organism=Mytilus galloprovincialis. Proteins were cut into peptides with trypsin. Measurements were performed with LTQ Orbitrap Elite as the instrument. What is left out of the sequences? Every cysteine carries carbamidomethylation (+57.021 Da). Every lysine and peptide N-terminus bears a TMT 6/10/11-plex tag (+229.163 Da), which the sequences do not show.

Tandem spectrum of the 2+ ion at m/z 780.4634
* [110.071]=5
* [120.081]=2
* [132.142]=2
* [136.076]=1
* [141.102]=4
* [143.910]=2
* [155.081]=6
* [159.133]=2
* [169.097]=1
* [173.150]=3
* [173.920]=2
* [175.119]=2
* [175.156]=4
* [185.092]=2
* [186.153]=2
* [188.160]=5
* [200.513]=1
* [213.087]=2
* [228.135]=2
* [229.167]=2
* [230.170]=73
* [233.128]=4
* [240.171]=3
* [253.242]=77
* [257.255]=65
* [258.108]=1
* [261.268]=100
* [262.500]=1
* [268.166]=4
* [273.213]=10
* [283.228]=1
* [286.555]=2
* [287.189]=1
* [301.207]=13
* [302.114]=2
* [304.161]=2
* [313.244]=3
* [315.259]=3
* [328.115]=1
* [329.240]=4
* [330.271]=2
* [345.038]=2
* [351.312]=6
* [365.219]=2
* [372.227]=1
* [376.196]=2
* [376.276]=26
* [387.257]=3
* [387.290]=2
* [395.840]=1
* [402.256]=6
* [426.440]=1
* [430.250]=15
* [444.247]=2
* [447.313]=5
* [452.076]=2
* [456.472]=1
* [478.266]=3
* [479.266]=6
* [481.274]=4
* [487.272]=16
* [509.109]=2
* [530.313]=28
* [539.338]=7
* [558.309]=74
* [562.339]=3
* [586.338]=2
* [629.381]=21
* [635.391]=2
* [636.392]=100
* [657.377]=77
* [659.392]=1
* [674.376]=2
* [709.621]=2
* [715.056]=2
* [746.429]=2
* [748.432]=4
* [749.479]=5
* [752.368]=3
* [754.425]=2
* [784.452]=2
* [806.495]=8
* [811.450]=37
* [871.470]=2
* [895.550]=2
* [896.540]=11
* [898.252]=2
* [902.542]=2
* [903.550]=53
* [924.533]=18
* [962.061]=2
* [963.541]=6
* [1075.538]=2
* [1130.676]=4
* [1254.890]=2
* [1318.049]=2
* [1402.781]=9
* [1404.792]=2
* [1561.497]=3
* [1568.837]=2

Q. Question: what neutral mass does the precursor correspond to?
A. 1558.912 Da, the result of (m/z minus 1.00728) times 2.

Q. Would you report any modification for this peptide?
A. No reportable modification.

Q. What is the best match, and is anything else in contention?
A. AEGAVPGIPYK
Chance of being right: 0.99

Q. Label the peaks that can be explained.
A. 136.076: imm. Y, 155.081: internal PG, 228.135: internal GAV, 230.170: cleaved tag, 258.108: internal EGA, 268.166: internal AVP, 273.213: a1, 301.207: b1, 365.219: internal PGIP, 376.276: y1, 402.256: a2, 430.250: b2, 487.272: b3, 530.313: a4, 539.338: y2, 558.309: b4, 629.381: a5, 636.392: y3, 657.377: b5, 749.479: y4, 754.425: b6, 806.495: y5, 811.450: b7, 896.540: a8, 903.550: y6, 924.533: b8, 1130.676: y9

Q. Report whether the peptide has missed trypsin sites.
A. The peptide contains none.

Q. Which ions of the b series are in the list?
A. b1, b2, b3, b4, b5, b6, b7 and b8.